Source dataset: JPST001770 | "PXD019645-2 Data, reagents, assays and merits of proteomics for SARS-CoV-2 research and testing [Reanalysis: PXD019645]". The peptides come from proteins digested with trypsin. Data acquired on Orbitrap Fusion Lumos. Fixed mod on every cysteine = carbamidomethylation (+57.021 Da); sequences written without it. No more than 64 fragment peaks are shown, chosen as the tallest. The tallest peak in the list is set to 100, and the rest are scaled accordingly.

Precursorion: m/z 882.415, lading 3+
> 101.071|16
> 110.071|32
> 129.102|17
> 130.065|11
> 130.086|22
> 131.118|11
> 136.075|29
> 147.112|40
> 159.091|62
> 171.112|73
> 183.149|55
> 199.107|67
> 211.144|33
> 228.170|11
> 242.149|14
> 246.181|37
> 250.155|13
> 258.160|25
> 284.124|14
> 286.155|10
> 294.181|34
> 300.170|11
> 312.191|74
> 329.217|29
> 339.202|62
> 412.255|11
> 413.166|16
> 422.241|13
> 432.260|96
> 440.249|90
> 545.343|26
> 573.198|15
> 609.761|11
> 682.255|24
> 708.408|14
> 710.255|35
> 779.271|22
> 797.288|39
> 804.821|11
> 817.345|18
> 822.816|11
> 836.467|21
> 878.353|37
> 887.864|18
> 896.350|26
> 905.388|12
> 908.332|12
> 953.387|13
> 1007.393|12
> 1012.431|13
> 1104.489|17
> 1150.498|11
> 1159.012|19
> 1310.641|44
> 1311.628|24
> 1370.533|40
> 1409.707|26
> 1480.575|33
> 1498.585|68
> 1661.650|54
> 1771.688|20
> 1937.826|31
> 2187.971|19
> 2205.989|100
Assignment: TPIQPGEECHSVGTNSDQYIWVK
Posterior probability: 99%
Mods: only the fixed ones; Formula: C115H173N31O39S; Calculated mass: 2644.2228 Da; Explained intensity: 70%; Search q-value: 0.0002; Stretches of unproven order: T1-P2, P5-C9, H10-S11, G13-D17
Assigned peaks: 101.071 is Imm-Q | 110.071 is Imm-H | 129.102 is y1-H2O+ | 130.086 is y1-NH3+ | 136.075 is Imm-Y | 147.112 is y1+ | 159.091 is Imm-W | 171.112 is a2+ | 183.149 is int. PI-CO | 199.107 is b2+ | 211.144 is int. PI | 228.170 is y2-H2O+ | 242.149 is int. IQ | 246.181 is y2+ | 258.160 is int. WV-CO | 284.124 is int. PGE | 286.155 is int. WV | 294.181 is b3-H2O+ | 300.170 is int. IW | 312.191 is b3+ | 339.202 is int. PIQ | 412.255 is a4+ | 413.166 is int. PGEE | 422.241 is b4-H2O+ | 432.260 is y3+ | 440.249 is b4+ | 545.343 is y4+ | 573.198 is int. PGEEC | 609.761 is b11-H2O++ | 708.408 is y5+ | 710.255 is int. PGEECH | 836.467 is y6+ | 905.388 is b17++ | 1012.431 is b9+ | 1159.012 is y20-NH3++ | 1310.641 is y11+ | 1409.707 is y12+ | 1937.826 is b18+ | 2187.971 is y19-H2O+ | 2205.989 is y19+